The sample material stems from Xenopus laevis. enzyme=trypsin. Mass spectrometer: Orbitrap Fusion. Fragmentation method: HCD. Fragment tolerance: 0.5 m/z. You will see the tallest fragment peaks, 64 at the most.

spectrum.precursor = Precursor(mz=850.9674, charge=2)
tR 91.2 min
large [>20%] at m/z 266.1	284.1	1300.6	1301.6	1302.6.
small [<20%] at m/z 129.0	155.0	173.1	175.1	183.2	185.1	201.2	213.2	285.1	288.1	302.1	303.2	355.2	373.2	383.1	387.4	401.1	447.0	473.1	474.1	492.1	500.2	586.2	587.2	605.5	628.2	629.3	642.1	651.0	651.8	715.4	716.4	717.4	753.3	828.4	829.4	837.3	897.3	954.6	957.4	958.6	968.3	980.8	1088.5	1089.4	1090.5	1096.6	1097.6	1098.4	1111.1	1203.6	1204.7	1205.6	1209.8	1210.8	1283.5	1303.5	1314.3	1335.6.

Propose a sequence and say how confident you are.
LSTVPDMELSQLVLR
Reliability: almost certain, 99%
Competing matches: n/a

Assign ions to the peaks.
a2 173.1, y1 175.1, b2-H2O 183.2, b2 201.2, b3-H2O 284.1, y2 288.1, b3 302.1, a4 373.2, b4-H2O 383.1, b4 401.1, y4 500.2, y5 628.2, y11++ 651.0, y6 715.4, y7 828.4, y7 isotope 829.4, y8 957.4, y8 isotope 958.6, y9 1088.5, y9 isotope 1089.4, y10 1203.6, y10 isotope 1204.7, y11-NH3 1283.5, y11 1300.6, y11 isotope 1301.6

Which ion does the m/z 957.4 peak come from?
The peak at m/z 957.4 is assigned to y8, which represents the last 8 residues (ELSQLVLR), charge 1+.

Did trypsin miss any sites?
No missed cleavages.

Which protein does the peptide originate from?
Egg envelope component ZPAX (LOC398158, B7ZQD3), residues 622 to 636; the same sequence is also encoded elsewhere (other genes: 2).